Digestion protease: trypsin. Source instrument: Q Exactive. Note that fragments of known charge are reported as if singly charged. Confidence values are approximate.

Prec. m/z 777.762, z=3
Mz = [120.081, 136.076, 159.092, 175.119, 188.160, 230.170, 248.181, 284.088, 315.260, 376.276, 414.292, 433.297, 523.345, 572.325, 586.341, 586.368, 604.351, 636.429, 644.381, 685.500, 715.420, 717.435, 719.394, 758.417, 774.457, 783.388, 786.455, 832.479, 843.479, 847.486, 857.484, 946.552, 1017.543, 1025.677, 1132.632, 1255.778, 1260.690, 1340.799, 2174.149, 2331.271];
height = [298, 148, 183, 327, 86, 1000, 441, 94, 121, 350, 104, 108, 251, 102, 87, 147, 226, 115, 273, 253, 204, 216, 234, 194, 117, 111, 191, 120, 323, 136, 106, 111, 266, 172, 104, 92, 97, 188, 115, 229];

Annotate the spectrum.
y1: 175.119
y5: 847.486
y6: 946.552
y7: 1132.632
y8: 1260.690
b2: 414.292
b4: 644.381
b5: 715.420
b6: 786.455
b7: 843.479
a1: 315.260
parent: 2331.271
immonium W: 159.092
tag ion: 230.170

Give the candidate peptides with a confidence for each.
(+229.16)-LATEAAGVEQWVGEK(+229.16)ER
How sure: confident

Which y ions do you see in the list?
y1, y5, y6, y7 and y8.

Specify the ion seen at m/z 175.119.
m/z 175.119 is assigned as y1, that is, the last residue (R), charge 1+.

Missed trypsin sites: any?
1, namely after K15.

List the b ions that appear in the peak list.
b2, b4, b5, b6 and b7.